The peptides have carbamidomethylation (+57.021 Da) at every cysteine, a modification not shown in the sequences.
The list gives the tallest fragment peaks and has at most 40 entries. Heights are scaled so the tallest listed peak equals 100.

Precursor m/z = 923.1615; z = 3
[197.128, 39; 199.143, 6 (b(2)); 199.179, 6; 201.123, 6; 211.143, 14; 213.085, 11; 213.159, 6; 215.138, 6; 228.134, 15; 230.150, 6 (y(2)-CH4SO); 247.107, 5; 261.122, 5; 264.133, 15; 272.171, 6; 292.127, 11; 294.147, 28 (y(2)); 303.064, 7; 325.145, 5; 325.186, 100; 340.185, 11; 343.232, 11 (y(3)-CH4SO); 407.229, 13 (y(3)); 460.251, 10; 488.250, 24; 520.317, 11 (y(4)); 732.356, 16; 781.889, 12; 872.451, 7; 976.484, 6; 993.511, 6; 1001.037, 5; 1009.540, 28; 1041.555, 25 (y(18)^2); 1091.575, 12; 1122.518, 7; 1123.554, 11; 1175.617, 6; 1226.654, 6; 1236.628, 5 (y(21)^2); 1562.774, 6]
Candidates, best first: {"VVPVQYPLETGPNFHELIDVLLM[Oxidation]K": "very likely, 90%"}
Chemical formula: C129H203N29O36S; Explained intensity: 20%; Bonds covered: 6 of 23; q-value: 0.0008; Precursor neutral mass: 2766.463 Da

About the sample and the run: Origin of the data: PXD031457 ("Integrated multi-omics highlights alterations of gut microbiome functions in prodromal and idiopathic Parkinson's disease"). Sample conditions: organism: human gut metagenome; material: feces. Protease: trypsin. MS used: Q Exactive HF.